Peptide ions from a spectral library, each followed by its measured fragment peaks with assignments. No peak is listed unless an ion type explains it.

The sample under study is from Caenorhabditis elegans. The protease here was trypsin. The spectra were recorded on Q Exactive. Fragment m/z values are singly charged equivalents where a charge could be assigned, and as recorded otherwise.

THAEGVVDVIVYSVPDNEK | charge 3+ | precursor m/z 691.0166
147.113, int 4 <y1>
185.165, int 3 <internal-VI-CO>
213.160, int 4 <internal-VI>
215.103, int 5 <internal-VD>
327.129, int 3 <internal-PDN>
390.201, int 18 <y3>
405.193, int 13 <b8^2>
454.728, int 18 <b9^2>
456.171, int 6 <internal-PDNE>
511.270, int 3 <b10^2>
595.280, int 21 <b6>
602.275, int 100 <y5>
701.350, int 10 <y6>
788.375, int 30 <y7>
809.377, int 45 <b8>
908.444, int 72 <b9>
951.444, int 45 <y8>
1021.530, int 32 <b10>
1050.511, int 10 <y9>
Certainty: 99%

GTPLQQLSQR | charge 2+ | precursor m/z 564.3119
175.119, int 34 <y1>
390.208, int 13 <y3>
503.287, int 8 <y4>
631.351, int 20 <y5>
759.410, int 67 <y6>
872.489, int 13 <y7>
969.543, int 100 <y8>
Certainty: 99%

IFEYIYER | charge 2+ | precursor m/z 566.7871
175.119, int 24 <y1>
233.165, int 100 <a2>
467.219, int 26 <y3>
743.369, int 54 <y5>
872.406, int 92 <y6>
1019.486, int 46 <y7>
Certainty: 99%